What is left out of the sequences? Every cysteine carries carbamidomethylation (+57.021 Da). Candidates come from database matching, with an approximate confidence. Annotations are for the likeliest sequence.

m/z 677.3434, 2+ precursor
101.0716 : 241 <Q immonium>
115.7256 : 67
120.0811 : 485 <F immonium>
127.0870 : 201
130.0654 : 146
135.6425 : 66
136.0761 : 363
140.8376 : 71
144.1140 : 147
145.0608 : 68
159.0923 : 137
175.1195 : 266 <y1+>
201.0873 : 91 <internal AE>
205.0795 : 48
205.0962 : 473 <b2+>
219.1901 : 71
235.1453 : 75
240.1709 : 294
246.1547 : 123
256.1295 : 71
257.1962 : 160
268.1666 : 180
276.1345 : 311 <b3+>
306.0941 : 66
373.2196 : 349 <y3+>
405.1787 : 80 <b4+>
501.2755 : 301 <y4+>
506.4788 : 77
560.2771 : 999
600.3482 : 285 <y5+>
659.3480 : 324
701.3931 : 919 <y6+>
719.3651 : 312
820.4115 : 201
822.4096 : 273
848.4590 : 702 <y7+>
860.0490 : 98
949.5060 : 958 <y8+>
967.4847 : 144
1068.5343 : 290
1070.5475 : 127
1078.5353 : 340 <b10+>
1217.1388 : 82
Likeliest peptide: FGAETFTVQPTR
Confidence in the match: firm, 99%
PTMs: none
Monoisotopic mass: 1352.6725 Da
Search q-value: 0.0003
Source protein: NADH-quinone oxidoreductase subunit C/D (nuoC, Q9I0J9)
Position in protein: 27-38
Observed mass: 1352.672 Da
Residues whose order the peaks leave open: F1-G2

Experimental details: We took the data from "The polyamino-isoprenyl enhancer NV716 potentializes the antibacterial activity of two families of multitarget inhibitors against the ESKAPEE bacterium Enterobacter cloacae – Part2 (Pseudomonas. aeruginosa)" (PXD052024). Organism of origin: Pseudomonas aeruginosa BWHPSA046. Target proteins of the cyclophostin/cyclipostin analog inhibitor probe CyC32yne were captured from a total lysate of Pseudomonas aeruginosa PAO1 by click-chemistry activity-based protein profiling. Probe-treated lysate was compared with a DMSO control lysate by label-free proteomics. Lysate (1 mg/mL) incubated with CyC32yne 200 µM or DMSO overnight; click reaction with desthiobiotin-PEG3-azide; acetone precipitation; streptavidin enrichment; in-gel trypsin digestion; nanoLC-MS/MS on Q Exactive Plus (HCD). Experimental condition: strain: PAO1; material: total cell lysate; extract: streptavidin enrichment of desthiobiotin-clicked proteins. Proteolytic enzyme: trypsin. Instrument used: Q Exactive Plus. Where isotope peaks gave a fragment's charge, it was converted to its singly charged m/z.